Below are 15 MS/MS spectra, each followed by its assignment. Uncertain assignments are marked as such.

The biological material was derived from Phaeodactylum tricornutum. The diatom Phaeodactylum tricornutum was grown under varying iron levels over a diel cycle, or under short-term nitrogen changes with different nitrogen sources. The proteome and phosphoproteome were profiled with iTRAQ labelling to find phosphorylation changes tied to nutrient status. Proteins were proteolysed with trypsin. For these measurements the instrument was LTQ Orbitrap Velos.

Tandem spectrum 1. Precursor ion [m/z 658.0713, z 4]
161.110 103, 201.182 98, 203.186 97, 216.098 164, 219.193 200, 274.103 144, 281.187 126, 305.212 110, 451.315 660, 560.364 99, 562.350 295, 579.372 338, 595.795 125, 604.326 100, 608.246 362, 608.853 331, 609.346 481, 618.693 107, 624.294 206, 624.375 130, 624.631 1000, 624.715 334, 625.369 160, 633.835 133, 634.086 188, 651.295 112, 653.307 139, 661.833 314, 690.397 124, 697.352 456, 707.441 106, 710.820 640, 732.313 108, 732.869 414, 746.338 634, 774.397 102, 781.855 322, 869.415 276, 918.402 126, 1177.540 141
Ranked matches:
#1 (itraq8)-LRTYS(ph)NADDAATGDSQQK(itraq8) 80%
#2 (itraq8)-LRT(ph)YSNADDAATGDSQQK(itraq8) 15%
Annotated peaks (first sequence):
int(SQ): 216.098
int(TGD): 274.103
whole tag: 305.212
y1: 451.315
y2-NH3: 562.350
y2: 579.372
b7²⁺: 595.795
b8-H3PO4²⁺: 604.326
b8²⁺: 653.307
b9-H3PO4²⁺: 661.833
y3-NH3: 690.397
b10-H3PO4²⁺: 697.352
b9²⁺: 710.820
b11-H3PO4²⁺: 732.869
b10²⁺: 746.338
b11²⁺: 781.855
b14-H3PO4²⁺: 869.415
b14²⁺: 918.402

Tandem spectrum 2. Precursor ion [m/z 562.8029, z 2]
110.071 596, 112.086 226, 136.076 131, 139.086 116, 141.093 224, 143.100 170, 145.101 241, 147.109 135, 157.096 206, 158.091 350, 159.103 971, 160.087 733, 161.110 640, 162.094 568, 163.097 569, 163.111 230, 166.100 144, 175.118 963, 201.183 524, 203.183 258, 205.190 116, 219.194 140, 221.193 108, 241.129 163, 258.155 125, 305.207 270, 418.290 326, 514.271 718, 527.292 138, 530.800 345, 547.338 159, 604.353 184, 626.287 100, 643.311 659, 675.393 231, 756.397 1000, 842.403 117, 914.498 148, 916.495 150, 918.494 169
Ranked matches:
#1 (itraq8)-IEGAQM(ox)R 75%
Annotated peaks:
Imm-R-NH3: 112.086
y1-NH3: 158.091
y1: 175.118
y2-CH4SO: 258.155
b1: 418.290
y5-CH4SO: 514.271
precursor-CH4SO²⁺: 530.800
b2: 547.338
b3: 604.353
y6-CH4SO: 643.311
b4: 675.393

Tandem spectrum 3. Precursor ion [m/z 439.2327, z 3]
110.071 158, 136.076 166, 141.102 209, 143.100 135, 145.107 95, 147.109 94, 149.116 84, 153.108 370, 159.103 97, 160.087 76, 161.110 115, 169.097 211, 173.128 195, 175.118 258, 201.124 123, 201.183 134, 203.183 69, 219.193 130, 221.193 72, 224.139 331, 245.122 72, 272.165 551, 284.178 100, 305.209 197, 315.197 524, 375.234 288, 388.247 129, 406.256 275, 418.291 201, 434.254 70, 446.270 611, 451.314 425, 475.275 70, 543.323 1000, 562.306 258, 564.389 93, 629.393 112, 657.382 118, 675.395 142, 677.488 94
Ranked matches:
#1 (itraq8)-TS(ph)SLPAISR 60%
#2 (itraq8)-TSS(ph)LPAISR 35%
Annotated peaks (first sequence):
int(PA-CO): 141.102
int(PA): 169.097
int(SL-CO): 173.128
y1: 175.118
int(SL): 201.124
y2-NH3: 245.122
y5²⁺: 272.165
whole tag: 305.209
y3: 375.234
b1: 406.256
y4: 446.270
b2-H3PO4: 475.275
y5: 543.323
b3-H3PO4: 562.306
b4-H3PO4: 675.395

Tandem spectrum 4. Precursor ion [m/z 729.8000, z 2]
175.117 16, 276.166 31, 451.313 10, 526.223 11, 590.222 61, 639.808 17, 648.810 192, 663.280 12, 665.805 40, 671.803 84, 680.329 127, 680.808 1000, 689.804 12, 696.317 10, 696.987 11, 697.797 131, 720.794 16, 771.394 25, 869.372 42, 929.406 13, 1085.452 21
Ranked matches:
#1 (ac)-M(ox)REDPLESS(ph)TR 45%
#2 (ac)-M(ox)REDPLES(ph)STR 30%
Annotated peaks (first sequence):
y1: 175.117
y2: 276.166
b4-CH4SO: 526.223
b4: 590.222
precursor-H3PO4²⁺: 680.808
precursor-CH4SO²⁺: 697.797
precursor-H2O²⁺: 720.794
y7-H3PO4: 771.394
y7: 869.372
b7: 929.406
b9-H3PO4: 1085.452

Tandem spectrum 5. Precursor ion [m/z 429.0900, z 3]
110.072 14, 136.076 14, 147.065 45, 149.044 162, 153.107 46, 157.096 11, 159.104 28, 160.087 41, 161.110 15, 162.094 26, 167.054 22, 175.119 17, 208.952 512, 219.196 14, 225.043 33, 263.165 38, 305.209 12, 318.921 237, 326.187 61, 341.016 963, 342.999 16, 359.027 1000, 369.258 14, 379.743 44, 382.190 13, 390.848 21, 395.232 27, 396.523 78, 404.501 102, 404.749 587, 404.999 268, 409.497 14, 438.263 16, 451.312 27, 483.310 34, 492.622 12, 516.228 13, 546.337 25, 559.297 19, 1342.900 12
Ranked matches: not identified

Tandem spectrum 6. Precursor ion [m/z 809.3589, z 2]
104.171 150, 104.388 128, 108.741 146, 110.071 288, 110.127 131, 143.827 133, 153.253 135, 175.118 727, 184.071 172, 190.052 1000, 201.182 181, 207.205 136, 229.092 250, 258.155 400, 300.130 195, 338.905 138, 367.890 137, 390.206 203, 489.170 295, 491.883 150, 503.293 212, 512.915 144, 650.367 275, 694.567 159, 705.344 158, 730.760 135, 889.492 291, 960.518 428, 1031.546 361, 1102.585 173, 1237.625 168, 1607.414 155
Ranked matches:
#1 (ac)-M(ox)NNAAAS(ph)GLFLGGTR 98%
Annotated peaks:
y1: 175.118
b1: 190.052
int(NN): 229.092
y2-H2O: 258.155
int(NNA): 300.130
y4: 390.206
b4: 489.170
y5: 503.293
y6: 650.367
y9-H3PO4: 889.492
y10-H3PO4: 960.518
y11-H3PO4: 1031.546
y12-H3PO4: 1102.585

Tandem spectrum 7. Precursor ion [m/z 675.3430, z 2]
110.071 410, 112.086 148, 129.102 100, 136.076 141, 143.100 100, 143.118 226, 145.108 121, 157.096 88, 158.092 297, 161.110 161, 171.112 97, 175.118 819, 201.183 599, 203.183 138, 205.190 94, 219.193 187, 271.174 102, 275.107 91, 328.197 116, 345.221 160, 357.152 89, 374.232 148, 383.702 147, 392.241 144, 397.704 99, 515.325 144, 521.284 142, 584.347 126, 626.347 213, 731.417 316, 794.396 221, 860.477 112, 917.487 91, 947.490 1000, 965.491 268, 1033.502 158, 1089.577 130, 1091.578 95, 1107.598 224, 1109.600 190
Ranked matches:
#1 (itraq8)-SEFS(ph)GLGLR 95%
Annotated peaks:
Imm-R-NH3: 112.086
y1-NH3: 158.092
y1: 175.118
y2-NH3: 271.174
y3-NH3: 328.197
y3: 345.221
b1: 392.241
y5: 515.325
b2: 521.284
y6-H3PO4: 584.347
precursor-H3PO4²⁺: 626.347
y7-H3PO4: 731.417
b5-H3PO4: 794.396

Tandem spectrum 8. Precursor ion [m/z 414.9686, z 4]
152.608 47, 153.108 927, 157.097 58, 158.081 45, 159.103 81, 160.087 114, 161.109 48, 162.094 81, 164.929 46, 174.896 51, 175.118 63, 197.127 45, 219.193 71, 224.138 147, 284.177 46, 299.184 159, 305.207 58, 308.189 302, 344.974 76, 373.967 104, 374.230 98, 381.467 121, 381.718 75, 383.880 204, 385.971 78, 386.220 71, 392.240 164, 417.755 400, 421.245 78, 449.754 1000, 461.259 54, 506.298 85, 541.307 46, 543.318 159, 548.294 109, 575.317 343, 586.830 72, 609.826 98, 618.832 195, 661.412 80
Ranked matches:
#1 (itraq8)-SS(ph)SLGSM(ox)K(itraq8)R 45%
#2 (itraq8)-SSS(ph)LGSM(ox)K(itraq8)R 35%
#3 (itraq8)-S(ph)SSLGSM(ox)K(itraq8)R 5%
Annotated peaks (first sequence):
y1: 175.118
b1: 392.240
y5-CH4SO²⁺: 417.755
y4²⁺: 421.245
y5²⁺: 449.754
b2-H3PO4: 461.259
y6²⁺: 506.298
y7-NH3²⁺: 541.307
b3-H3PO4: 548.294

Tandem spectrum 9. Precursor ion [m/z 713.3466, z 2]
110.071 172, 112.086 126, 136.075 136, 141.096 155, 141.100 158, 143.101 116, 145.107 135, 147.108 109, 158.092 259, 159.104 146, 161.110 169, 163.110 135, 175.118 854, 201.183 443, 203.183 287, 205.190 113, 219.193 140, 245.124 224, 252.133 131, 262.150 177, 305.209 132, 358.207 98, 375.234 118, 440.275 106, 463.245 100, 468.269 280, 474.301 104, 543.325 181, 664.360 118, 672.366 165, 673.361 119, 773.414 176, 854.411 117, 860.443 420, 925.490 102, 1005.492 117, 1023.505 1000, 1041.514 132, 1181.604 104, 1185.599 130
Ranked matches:
#1 (itraq8)-YSTES(ph)VLSR 95%
Annotated peaks:
Imm-R-NH3: 112.086
Imm-Y: 136.075
y1-NH3: 158.092
y1: 175.118
y2-NH3: 245.124
y2: 262.150
whole tag: 305.209
y3-NH3: 358.207
y3: 375.234
a1: 440.275
b1: 468.269
y4: 474.301
y5-H3PO4: 543.325
precursor-H3PO4²⁺: 664.360
y6-H3PO4: 672.366
y7-H3PO4: 773.414
b5-H3PO4: 854.411
y8-H3PO4: 860.443

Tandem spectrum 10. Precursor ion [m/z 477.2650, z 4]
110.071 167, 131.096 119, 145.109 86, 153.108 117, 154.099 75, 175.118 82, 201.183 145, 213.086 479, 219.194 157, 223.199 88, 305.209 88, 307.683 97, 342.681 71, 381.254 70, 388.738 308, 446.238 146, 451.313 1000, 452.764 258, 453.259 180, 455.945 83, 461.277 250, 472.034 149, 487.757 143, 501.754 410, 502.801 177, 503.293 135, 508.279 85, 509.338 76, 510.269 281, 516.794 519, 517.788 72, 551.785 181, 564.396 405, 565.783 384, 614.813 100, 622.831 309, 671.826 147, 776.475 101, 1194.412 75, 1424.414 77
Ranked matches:
#1 (itraq8)-RVS(ph)FQQPDLK(itraq8) 75%
Annotated peaks:
int(PD): 213.086
whole tag: 305.209
y4²⁺: 388.738
y1: 451.313
precursor-H3PO4⁴⁺: 452.764
b5²⁺: 501.754
y6-NH3²⁺: 508.279
y6²⁺: 516.794
y2: 564.396
b6²⁺: 565.783
b8-H3PO4²⁺: 622.831
b8²⁺: 671.826
y4: 776.475

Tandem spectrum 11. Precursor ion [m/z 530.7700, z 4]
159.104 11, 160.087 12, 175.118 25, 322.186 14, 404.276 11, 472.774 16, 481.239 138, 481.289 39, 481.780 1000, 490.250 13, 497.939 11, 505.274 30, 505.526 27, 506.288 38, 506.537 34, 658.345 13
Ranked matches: none found

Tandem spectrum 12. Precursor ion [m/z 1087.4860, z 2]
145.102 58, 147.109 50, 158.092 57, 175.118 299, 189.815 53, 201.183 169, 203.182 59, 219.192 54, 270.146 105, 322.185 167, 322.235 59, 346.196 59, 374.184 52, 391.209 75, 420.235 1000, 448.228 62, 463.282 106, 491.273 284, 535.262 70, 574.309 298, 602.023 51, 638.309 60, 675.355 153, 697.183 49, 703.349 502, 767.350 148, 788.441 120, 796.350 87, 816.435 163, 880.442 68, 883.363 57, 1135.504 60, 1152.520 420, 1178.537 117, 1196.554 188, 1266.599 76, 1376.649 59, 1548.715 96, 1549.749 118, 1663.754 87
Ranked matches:
#1 (itraq8)-DAM(ox)ELPATSSSSSTS(ph)FR 55%
#2 (itraq8)-DAM(ox)ELPATS(ph)SSSSTSFR 5%
#3 (itraq8)-DAM(ox)ELPATSSS(ph)SSTSFR 5%
Annotated peaks (first sequence):
y1-NH3: 158.092
y1: 175.118
y2: 322.185
y3-H3PO4: 391.209
b1: 420.235
a2: 463.282
b2: 491.273
b3-CH4SO: 574.309
b3: 638.309
b4-CH4SO: 703.349
b4: 767.350
b5-CH4SO: 816.435
y12-H3PO4: 1196.554

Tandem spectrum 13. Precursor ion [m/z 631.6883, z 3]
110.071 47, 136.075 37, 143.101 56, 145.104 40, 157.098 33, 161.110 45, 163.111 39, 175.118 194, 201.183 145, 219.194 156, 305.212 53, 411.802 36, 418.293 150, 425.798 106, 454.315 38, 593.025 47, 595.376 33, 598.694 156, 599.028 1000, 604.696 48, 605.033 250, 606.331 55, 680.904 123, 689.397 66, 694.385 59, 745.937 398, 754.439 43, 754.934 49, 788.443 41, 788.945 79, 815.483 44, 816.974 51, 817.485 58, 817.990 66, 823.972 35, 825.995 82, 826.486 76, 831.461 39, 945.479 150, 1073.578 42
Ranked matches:
#1 (itraq8)-LK(itraq8)GGGVS(ph)GNFLR 95%
Annotated peaks:
y1: 175.118
whole tag: 305.212
b1: 418.293
b2²⁺: 425.798
b3²⁺: 454.315
b7-H3PO4²⁺: 595.376
precursor-H3PO4³⁺: 599.028
y5: 606.331
b9-H3PO4²⁺: 680.904
y11-H3PO4²⁺: 689.397
b10-H3PO4²⁺: 754.439
b10-H3PO4²⁺+i: 754.934
y10-H3PO4: 945.479

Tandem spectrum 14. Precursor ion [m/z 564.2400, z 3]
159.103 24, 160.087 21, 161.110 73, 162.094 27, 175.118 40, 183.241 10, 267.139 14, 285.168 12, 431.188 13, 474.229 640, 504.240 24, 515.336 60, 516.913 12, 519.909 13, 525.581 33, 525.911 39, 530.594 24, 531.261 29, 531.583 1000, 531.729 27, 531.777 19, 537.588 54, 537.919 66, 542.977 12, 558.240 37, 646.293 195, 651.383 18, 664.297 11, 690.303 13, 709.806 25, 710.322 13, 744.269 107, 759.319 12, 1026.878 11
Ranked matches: unknown

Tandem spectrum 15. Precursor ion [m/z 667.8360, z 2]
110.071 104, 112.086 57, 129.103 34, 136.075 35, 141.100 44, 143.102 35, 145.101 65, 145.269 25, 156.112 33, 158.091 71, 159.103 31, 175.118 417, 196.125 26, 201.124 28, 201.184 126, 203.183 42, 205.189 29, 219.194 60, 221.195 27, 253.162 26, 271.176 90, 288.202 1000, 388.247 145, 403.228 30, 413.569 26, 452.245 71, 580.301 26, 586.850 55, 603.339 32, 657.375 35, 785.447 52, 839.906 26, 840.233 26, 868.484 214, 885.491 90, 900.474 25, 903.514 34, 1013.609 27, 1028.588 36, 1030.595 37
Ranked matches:
#1 (itraq8)-M(ox)LS(ph)SIDLR 70%
#2 (itraq8)-M(ox)LSS(ph)IDLR 5%
Annotated peaks (first sequence):
Imm-R-NH3: 112.086
y1-NH3: 158.091
y1: 175.118
int(SI): 201.124
y2-NH3: 271.176
y2: 288.202
y3: 403.228
b1: 452.245
y5: 603.339
y7-H3PO4: 785.447